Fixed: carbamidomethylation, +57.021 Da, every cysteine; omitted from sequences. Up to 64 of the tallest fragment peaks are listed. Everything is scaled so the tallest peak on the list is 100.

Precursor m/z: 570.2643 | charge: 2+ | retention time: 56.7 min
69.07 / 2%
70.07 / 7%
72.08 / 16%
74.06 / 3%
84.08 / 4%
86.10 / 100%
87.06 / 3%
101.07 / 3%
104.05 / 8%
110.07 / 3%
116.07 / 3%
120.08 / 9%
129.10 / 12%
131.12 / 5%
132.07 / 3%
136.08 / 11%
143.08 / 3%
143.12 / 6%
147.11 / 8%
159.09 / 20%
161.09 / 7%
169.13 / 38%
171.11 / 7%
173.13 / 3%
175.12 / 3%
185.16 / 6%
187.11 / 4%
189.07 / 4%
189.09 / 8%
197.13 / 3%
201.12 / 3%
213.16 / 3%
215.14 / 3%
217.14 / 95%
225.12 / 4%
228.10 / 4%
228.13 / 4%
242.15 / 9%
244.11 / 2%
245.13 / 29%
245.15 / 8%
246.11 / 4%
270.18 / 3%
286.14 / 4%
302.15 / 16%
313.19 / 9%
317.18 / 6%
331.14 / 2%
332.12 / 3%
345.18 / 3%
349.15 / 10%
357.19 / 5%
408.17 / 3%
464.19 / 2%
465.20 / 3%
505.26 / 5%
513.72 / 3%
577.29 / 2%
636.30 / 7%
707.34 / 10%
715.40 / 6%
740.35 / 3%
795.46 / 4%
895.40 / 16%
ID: IMGMAMSEAAK
Assignment confidence: confident
Monoisotopic mass: 1138.5185 Da
Share of listed intensity explained: 53%
Cleavages seen: 7 of 10
From protein: Beta-flanking protein (CNAG_04566, J9VW57)
Organism: Cryptococcus neoformans
Order not fixed by the main ion series: S7-A10
Ion assignments: 84.08 [immonium K-NH3], 86.10 [immonium L/I], 104.05 [immonium M], 129.10 [y1-H2O], 143.08 [internal-AA], 147.11 [y1], 189.07 [internal-MG], 201.12 [y2-NH3], 217.14 [a2], 245.13 [b2], 302.15 [b3], 505.26 [y5], 513.72 [y10²⁺], 636.30 [y6], 707.34 [y7], 895.40 [y9]

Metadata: Sampled organism(s): Cryptococcus neoformans VNI. Cells were broken by bead beating in lysis buffer and the cytoplasmic extract was cleaned on a concentrator gel. Proteins were reduced, alkylated and digested in-gel with trypsin. Label-free nanoLC-MS/MS was run on an EASY-nLC1000 with a Q Exactive HF. The sample: strain: clinical isolate 2807 (VNI); material: cytoplasmic protein extract of yeast cells; medium: minimal medium. The sample was digested using trypsin. Tandem mass spectra were obtained on Q Exactive HF.